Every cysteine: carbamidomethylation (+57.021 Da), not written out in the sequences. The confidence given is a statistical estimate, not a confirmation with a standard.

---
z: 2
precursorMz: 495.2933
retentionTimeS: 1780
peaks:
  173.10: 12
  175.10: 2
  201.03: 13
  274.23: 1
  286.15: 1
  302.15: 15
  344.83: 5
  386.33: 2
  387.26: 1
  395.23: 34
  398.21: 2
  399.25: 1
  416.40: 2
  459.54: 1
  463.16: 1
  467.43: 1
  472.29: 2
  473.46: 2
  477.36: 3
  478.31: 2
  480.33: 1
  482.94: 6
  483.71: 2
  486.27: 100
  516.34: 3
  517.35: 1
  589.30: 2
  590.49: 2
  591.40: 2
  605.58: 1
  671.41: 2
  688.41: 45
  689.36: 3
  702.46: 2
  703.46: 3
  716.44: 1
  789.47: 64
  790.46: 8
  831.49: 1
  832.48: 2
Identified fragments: 175.10 is y1 +R | 591.40 is y5 | 688.41 is y6 +P | 344.83 is y6++ | 789.47 is y7 +T | 395.23 is y7++ | 201.03 is b2 +TV | 302.15 is b3 +T | 671.41 is y6-NH3 | 386.33 is y7-H2O++ | 173.10 is a2 | 486.27 is precursor-H2O++ | 689.36 is y6 isotope | 790.46 is y7 isotope
Candidates:
  TVTPVFAVR	98%
Molecular formula: C46H76N12O12; Monoisotopic mass: 988.5706 Da; Precursor mass error: +1.5 ppm; Bonds covered: 4 of 8; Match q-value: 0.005; Precursor neutral mass: 988.572 Da; Residues the ladder does not order: T1-V2, V5-V8

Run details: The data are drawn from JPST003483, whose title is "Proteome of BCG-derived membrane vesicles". The biological material was derived from Mycobacterium tuberculosis variant bovis BCG. The proteomes of membrane vesicles (extracellular vesicles) from Mycobacterium bovis BCG were compared between two culture conditions: static culture in Sauton's medium, used for vaccine production, and planktonic culture in Mueller-Hinton II broth. Two samples came from each condition. Recorded for this sample: strain: BCG; material: membrane vesicles; extract: SDS-PAGE in-gel tryptic digest. Protease for the digest: trypsin. The measurements were made on LTQ Orbitrap Velos Pro. Fragment masses are of low resolution, good to about 0.5 m/z.